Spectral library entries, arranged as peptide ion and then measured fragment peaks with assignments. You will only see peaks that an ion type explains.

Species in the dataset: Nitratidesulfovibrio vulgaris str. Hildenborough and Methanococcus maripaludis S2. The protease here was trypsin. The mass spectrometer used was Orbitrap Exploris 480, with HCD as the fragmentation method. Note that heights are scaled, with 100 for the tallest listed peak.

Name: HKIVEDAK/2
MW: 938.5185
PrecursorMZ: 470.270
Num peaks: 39
101.108 2 imm K
102.056 1 imm E
110.072 100 imm H
129.103 67 y1-H2O
130.087 14 y1-NH3
147.113 30 y1
185.166 2 IV-CO internal
200.140 8 y2-H2O
201.124 3 y2-NH3
213.160 3 IV internal
218.151 87 y2
248.152 15 b2-H2O
266.162 38 b2
333.178 12 y3
344.146 2 VED internal
361.235 10 b3-H2O
361.696 2 b6²⁺
379.247 17 b3
393.226 2 y7-NH3²⁺
397.213 3 b7²⁺
401.739 10 y7²⁺
415.187 3 VEDA internal
444.210 3 y4-H2O
457.232 5 IVED internal
461.264 10 p-H2O²⁺
462.221 12 y4
478.316 7 b4
561.290 22 y5
589.346 2 b5-H2O
607.359 9 b5
656.363 6 y6-H2O
674.375 89 y6
704.377 7 b6-H2O
722.386 59 b6
765.428 3 a7
775.416 4 b7-H2O
784.454 3 y7-H2O
793.422 14 b7
802.470 47 y7
P(correct): 99%

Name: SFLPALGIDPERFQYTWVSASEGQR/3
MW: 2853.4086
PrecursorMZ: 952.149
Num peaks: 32
120.081 7 imm F
136.076 7 imm Y
159.092 7 imm W
175.120 10 y1
207.114 40 a2
235.109 49 b2
282.183 14 LPA internal
339.204 9 PALG internal
348.194 9 b3
360.202 8 y3
452.290 6 PALGI internal
516.283 7 b5
567.316 11 PALGID internal
576.276 7 y5
629.370 4 b6
647.314 8 y6
734.346 31 y7
833.414 18 y8
962.471 4 y16-NH3²⁺
970.971 51 y16²⁺
971.473 100 y16²⁺+i
1019.493 11 y9
1028.488 11 y17²⁺
1028.987 26 y17²⁺+i
1085.041 4 y18²⁺
1113.557 29 y19²⁺
1120.553 10 y10
1170.093 12 y20²⁺
1205.607 9 y21²⁺
1206.102 23 y21²⁺+i
1254.130 30 y22²⁺
1283.590 4 y11
P(correct): 99%

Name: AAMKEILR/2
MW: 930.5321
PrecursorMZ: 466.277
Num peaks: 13
102.055 58 imm E
104.053 51 imm M
115.087 31 a2
143.082 20 b2
175.119 35 y1
321.205 10 y5-NH3²⁺
329.718 27 y5²⁺
395.238 48 y6²⁺
401.291 19 y3
430.755 55 y7²⁺
530.332 95 y4
658.428 100 y5
789.469 54 y6
P(correct): 99%

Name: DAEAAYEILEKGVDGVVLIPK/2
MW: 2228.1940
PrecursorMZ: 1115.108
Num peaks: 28
129.103 79 y1-H2O
130.087 11 y1-NH3
136.076 32 imm Y
147.114 18 y1
159.077 9 a2
183.150 11 IP-CO internal
211.145 12 IP internal
226.157 19 y2-H2O
244.166 100 y2
316.115 13 b3
357.251 15 y3
387.154 19 b4
458.191 22 b5
621.252 17 b6
750.288 25 b7
781.378 21 b15²⁺
830.908 15 b16²⁺
831.416 22 b16²⁺+i
863.388 24 b8
976.476 17 b9
996.611 9 y10
1105.524 12 b10
1106.084 12 p-H2O²⁺
1124.696 15 y11
1233.596 26 b11
1290.628 11 b12
1389.695 11 b13
1986.036 11 b19
P(correct): 99%